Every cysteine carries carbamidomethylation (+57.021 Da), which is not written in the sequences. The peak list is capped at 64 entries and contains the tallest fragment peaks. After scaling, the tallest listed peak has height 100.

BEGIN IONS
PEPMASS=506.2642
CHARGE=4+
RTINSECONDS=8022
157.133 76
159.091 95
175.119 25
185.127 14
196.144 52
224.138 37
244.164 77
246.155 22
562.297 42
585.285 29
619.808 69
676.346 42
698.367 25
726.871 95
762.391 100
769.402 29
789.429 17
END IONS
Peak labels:
175.119 → y1 +R
562.297 → y9^2
619.808 → y10^2 +D
676.346 → y11^2 +I
726.871 → y12^2 +T
762.391 → y13^2 +A
185.127 → b2 +AL
224.138 → b3-H2O
157.133 → a2
159.091 → immonium W
Putative peptide: ALGAWATIDYSREDVAKR (highly likely)
Modifications: none | Monoisotopic mass: 2021.0330 Da | Mass error: -2.6 ppm | Species: Pseudomonas putida | Observed mass: 2021.028 Da | Stretches of unproven order: A1-L2, G3-W5, Y10-K17

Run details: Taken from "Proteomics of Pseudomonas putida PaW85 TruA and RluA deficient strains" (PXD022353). This one is from Pseudomonas putida KT2440. Sample conditions: strain: PaW85 (KT2440 isogenic); material: whole cells; genotype: truA deletion; medium: M9 glucose + casamino acids; time: mid-log phase. Digestion: trypsin. The instrument was LTQ Orbitrap XL.